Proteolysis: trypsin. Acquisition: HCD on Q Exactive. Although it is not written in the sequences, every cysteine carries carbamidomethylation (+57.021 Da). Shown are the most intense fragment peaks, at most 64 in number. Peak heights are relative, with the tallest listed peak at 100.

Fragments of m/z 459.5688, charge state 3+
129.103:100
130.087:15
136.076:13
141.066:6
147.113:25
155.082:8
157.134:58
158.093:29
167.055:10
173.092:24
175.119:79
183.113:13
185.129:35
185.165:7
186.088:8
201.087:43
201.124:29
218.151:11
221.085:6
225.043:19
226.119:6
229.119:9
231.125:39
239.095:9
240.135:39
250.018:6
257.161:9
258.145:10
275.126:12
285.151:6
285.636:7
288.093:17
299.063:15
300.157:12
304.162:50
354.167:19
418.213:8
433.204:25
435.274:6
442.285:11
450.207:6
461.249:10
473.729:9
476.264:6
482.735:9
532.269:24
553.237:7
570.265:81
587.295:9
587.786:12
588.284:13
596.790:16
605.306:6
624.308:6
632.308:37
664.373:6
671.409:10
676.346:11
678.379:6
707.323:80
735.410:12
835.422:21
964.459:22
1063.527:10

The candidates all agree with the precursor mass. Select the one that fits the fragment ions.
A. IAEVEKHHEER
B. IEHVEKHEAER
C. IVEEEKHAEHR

Answer: A (IAEVEKHHEER).

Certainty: near certain
Interpreted peaks:
mz,ion
157.134,a(2)
158.093,y(1)-NH3
173.092,int. AE-CO
175.119,y(1)
185.129,b(2)
201.087,int. AE
201.124,int. EV-CO
229.119,int. EV
240.135,int. EK-H2O
258.145,int. EK
275.126,int. HH
285.636,y(4)(2+)
300.157,int. AEV
304.162,y(2)
354.167,y(5)(2+)
418.213,y(6)(2+)
433.204,y(3)
473.729,y(7)-H2O(2+)
482.735,y(7)(2+)
532.269,y(8)(2+)
553.237,y(4)-NH3
570.265,y(4)
587.786,y(9)-H2O(2+)
588.284,y(9)-H2O(2+) M+1
596.790,y(9)(2+)
632.308,y(10)(2+)
707.323,y(5)
835.422,y(6)
964.459,y(7)
1063.527,y(8)